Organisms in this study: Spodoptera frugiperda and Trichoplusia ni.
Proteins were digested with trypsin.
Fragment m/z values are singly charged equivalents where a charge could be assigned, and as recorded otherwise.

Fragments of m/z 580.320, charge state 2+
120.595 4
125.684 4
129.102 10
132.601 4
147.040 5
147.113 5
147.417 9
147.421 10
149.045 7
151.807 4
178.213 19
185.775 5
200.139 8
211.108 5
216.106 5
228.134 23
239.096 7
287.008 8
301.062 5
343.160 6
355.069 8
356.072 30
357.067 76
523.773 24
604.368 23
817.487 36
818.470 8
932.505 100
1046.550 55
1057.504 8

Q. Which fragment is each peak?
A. 129.102 [y1-18], 147.113 [y1], 200.139 [a2], 211.108 [b2-17], 228.134 [b2], 343.160 [b3], 523.773 [y10(2+)], 604.368 [y5], 817.487 [y8], 932.505 [y9], 1046.550 [y10]

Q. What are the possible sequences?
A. LNDGGVSELKK (prob. 99%)